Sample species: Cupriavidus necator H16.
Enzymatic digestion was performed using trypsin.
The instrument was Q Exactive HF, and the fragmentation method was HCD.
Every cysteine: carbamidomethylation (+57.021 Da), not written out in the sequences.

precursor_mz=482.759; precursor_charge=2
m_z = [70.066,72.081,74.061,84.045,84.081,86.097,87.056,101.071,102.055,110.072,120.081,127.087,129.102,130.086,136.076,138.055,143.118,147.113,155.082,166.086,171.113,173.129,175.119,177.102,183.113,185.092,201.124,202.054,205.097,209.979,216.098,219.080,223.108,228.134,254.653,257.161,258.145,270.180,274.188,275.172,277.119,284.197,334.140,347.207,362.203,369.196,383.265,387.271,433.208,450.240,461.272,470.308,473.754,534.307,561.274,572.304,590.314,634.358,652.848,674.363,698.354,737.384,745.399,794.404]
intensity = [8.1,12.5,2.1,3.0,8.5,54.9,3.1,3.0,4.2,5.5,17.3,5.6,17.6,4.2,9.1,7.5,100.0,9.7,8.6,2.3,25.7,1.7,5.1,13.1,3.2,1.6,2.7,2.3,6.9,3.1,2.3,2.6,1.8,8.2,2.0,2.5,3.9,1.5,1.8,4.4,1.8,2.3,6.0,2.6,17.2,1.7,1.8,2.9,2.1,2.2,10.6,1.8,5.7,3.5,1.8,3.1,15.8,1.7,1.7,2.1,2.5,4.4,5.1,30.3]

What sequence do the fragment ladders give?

Neutral mass 963.503 Da (precursor m/z 482.759, 2+).

y fragments, read from the C-terminus, starting with one water and one proton (19.018):
y1 147.113: +128.095 = K
y2 275.172: +128.059 = Q
y3 362.203: +87.031 = S
y4 461.272: +99.069 = V
y5 590.314: +129.042 = E
y6 737.384: +147.070 = F
y7 794.404: +57.020 = G
Final y -> MH+: 170.11 = a mass that would fit A + V, or G + L/I

b-ion ladder, read starting at the N-terminus, from a single proton (1.007):
b2 171.113: +170.106 = a mass that would fit A + V, or G + L/I
b3 228.134: +57.021 = G

Reading, N- to C-terminus: <gap 170.106>GFEVSQK (unresolved stretches are given as masses).

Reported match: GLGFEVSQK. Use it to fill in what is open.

Gap 170.106 -> GL (170.106)
The whole peptide comes to 963.503 Da, against 963.503 measured.

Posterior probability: 0.99
Fragment matches: 72.08 Imm-V, 84.05 Imm-E-H2O, 84.08 Imm-K-NH3, 86.10 Imm-L/I, 101.07 Imm-Q, 102.06 Imm-E, 120.08 Imm-F, 129.10 y1-H2O, 130.09 y1-NH3, 143.12 a2, 147.11 y1, 171.11 b2, 177.10 int. GF-CO, 205.10 int. GF, 216.10 int. SQ, 228.13 b3, 257.16 y2-H2O, 258.15 y2-NH3, 275.17 y2, 277.12 int. FE, 334.14 int. GFE, 362.20 y3, 369.20 y6 2+, 433.21 int. GFEV, 461.27 y4, 473.75 parent-H2O 2+, 572.30 y5-H2O, 590.31 y5, 737.38 y6, 794.40 y7